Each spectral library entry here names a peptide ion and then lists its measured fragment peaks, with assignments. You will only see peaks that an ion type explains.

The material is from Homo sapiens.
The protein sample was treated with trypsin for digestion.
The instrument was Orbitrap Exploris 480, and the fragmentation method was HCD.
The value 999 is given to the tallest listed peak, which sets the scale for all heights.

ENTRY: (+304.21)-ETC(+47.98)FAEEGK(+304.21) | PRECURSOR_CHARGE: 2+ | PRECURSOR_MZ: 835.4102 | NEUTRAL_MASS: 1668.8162
        mz          I        ion
    837.46        999         y5
    434.26        727         b1
    508.34        573         y2
    984.53        542         y6
    535.30        540         b2
    637.38        476         y3
    766.43        388         y4
    451.32        280         y1
    686.30        244         b3
    305.21        238 intact tag
    805.37        108         a4
    748.41         96     y4-H2O
    120.08         95     imm(F)
    406.26         90         a1
    619.37         83     y3-H2O
    819.45         83     y5-H2O
    833.36         74         b4
    966.52         63     y6-H2O
    507.31         59         a2
    904.40         50         b5
    668.29         36     b3-H2O
    517.29         32     b2-H2O
Posterior probability: 0.90